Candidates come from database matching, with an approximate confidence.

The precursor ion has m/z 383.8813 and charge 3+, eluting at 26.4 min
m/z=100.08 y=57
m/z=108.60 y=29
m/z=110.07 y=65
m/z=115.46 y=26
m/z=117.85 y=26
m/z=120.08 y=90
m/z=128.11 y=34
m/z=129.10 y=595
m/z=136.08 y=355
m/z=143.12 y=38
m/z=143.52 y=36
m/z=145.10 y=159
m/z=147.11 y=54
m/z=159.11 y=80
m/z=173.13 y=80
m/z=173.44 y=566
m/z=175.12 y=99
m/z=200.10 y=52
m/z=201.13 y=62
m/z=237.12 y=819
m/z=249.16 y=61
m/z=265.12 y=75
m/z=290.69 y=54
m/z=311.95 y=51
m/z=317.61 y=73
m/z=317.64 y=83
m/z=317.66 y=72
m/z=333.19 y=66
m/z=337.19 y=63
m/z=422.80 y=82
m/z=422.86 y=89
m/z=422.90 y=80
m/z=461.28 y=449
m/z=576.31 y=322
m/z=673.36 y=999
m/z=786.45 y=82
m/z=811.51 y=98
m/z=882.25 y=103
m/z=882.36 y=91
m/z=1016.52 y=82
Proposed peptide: VTYIPDKTGR
How sure: 0.99
Modifications: none; Calculated mass: 1148.6190 Da; Error: +2.7 ppm; Backbone bonds with an ion: 6 of 9; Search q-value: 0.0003; From protein: Filamin-B (FLNB, O75369); Residues: 1578-1587; Taxon: Homo sapiens; Observed mass: 1148.622 Da; Order not fixed by the main ion series: V1-Y3, T8-G9
Peak assignments: immonium Y at 136.08, a2 at 173.13, y1 at 175.12, y3 at 333.19, y6 2+ at 337.19, y4 at 461.28, y5 at 576.31, y6 at 673.36, y7 at 786.45

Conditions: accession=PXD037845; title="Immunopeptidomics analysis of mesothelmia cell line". Source organism: Homo sapiens. These peptides were analyzed without prior protease digestion. These spectra were measured on Orbitrap Fusion.